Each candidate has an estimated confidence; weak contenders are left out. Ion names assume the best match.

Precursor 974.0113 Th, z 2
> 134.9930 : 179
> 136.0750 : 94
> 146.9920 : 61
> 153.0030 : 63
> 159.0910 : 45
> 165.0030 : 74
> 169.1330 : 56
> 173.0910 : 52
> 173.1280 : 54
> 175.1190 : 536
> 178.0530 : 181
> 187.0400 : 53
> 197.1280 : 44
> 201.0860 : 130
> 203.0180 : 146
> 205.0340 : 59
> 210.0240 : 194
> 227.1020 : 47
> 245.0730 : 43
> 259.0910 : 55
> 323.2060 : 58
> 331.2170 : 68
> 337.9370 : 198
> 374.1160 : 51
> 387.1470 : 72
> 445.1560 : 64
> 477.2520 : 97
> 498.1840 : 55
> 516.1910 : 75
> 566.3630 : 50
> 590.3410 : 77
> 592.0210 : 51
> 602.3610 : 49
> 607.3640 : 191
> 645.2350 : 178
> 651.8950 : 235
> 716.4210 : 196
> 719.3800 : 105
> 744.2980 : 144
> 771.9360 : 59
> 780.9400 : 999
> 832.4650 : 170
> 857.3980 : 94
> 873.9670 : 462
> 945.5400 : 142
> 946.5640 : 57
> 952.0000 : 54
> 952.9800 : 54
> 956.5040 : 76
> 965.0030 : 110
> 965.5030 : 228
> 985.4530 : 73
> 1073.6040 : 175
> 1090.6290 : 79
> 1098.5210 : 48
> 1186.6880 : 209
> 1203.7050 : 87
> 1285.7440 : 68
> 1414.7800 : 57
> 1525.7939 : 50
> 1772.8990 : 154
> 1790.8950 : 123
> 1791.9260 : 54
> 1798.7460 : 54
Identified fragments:
136.0750 imm(Y)
173.0910 a2
175.1190 y1
201.0860 b2
259.0910 EE internal
331.2170 y2
374.1160 DEE internal
387.1470 b4
445.1560 EADE internal
477.2520 y3-17
498.1840 b5-18
516.1910 b5
590.3410 y4-17
602.3610 y9^2
607.3640 y4
645.2350 b6
651.8950 y10^2
716.4210 y11^2
719.3800 y5-17
744.2980 b7
771.9360 y12-18^2
780.9400 y12^2
832.4650 y6-17
857.3980 b8
873.9670 y14^2
945.5400 y7-17
965.0030 precursor-18^2
965.5030 precursor-17^2
985.4530 b9
1073.6040 y8-17
1090.6290 y8
1098.5210 b10
1186.6880 y9-17
1203.7050 y9
1285.7440 y10-17
1414.7800 y11-17
1772.8990 b15
Possible sequences: {"AEADEEVLQILELYRR": 0.99}
PTMs: none; Molecular formula: C85H139N23O29; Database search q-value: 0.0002

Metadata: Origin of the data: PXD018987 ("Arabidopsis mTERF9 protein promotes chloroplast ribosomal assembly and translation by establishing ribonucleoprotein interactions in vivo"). Source organism: Arabidopsis thaliana. Proteins were cut into peptides with trypsin. Analysis was carried out on Q Exactive.